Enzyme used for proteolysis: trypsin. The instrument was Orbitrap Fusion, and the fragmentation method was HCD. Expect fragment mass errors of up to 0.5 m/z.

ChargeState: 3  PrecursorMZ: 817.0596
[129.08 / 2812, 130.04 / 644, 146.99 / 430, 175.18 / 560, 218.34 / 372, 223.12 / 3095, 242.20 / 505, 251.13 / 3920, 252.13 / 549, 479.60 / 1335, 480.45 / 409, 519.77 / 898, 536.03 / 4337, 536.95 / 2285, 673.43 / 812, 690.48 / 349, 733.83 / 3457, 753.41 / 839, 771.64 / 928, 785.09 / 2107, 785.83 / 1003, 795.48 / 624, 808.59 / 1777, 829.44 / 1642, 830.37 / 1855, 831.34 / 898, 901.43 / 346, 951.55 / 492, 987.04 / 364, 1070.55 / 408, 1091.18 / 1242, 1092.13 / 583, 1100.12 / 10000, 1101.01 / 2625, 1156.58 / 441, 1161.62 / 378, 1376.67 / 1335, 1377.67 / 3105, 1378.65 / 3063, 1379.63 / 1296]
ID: HLPEATHHFPEDYITDRSQR (0.90)
Mods: none; Elemental formula: C107H157N33O34; Theoretical neutral mass: 2448.1571 Da; Explained intensity: 48%; Bond coverage: 6 of 19; Order taken from the database: P3-E4, T6-F9, P10-Q19
Peak annotations:
[129.08 / 2812 ?, 130.04 / 644 ?, 146.99 / 430 ?, 175.18 / 560 y1, 218.34 / 372 ?, 223.12 / 3095 a2, 242.20 / 505 ?, 251.13 / 3920 b2, 252.13 / 549 ?, 479.60 / 1335 ?, 480.45 / 409 ?, 519.77 / 898 y8++ or b13-H2O+++, 536.03 / 4337 b9++, 536.95 / 2285 ?, 673.43 / 812 ?, 690.48 / 349 y11++, 733.83 / 3457 y18+++, 753.41 / 839 ?, 771.64 / 928 y19+++, 785.09 / 2107 ?, 785.83 / 1003 ?, 795.48 / 624 ?, 808.59 / 1777 ?, 829.44 / 1642 ?, 830.37 / 1855 ?, 831.34 / 898 ?, 901.43 / 346 ?, 951.55 / 492 y15++, 987.04 / 364 y16++, 1070.55 / 408 b9, 1091.18 / 1242 y18-H2O++, 1092.13 / 583 ?, 1100.12 / 10000 y18++, 1101.01 / 2625 ?, 1156.58 / 441 y19++, 1161.62 / 378 ?, 1376.67 / 1335 ?, 1377.67 / 3105 ?, 1378.65 / 3063 ?, 1379.63 / 1296 ?]